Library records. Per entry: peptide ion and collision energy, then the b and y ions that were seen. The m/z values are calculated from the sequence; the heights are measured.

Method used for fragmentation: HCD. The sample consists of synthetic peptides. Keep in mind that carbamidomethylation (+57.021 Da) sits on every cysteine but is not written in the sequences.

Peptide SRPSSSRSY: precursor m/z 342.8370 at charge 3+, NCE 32
182.081 22 y1
244.140 95 b2
269.113 21 y2
425.214 37 y3
428.225 20 b4
512.246 100 y4
599.278 60 y5
686.310 45 y6

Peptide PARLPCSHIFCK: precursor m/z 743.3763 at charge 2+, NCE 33
147.113 20 y1
307.143 68 y2
325.198 19 b3
438.282 13 b4
454.212 67 y3
460.232 100 b8 2+
516.774 45 b9 2+
567.296 20 y4
590.308 33 b10 2+
670.324 24 b11 2+
695.366 7 b6
782.398 18 b7
919.457 54 b8
1032.541 42 b9
1048.470 12 y8
1161.554 7 y9
1179.609 26 b10

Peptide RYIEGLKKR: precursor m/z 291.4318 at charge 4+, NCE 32
160.589 2 b2 2+
175.119 100 y1
216.158 9 y3 2+
217.132 2 b3 2+
272.700 9 y4 2+
301.211 30 y5 2+
303.214 88 y2
320.172 99 b2
431.309 79 y3
433.256 12 b3
544.393 7 y4
601.414 11 y5
730.457 6 y6

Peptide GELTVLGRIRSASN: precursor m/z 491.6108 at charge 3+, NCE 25
133.061 2 y1
187.071 23 b2
220.093 1 y2
300.155 5 b3
401.203 2 b4
430.738 5 y8 2+
487.281 13 y9 2+
500.271 1 b5
536.815 23 y10 2+
587.339 77 y11 2+
591.851 1 b11 2+
613.356 1 b6
627.370 1 b12 2+
643.881 100 y12 2+
647.347 1 y6
670.886 3 b13 2+
708.402 1 y13 2+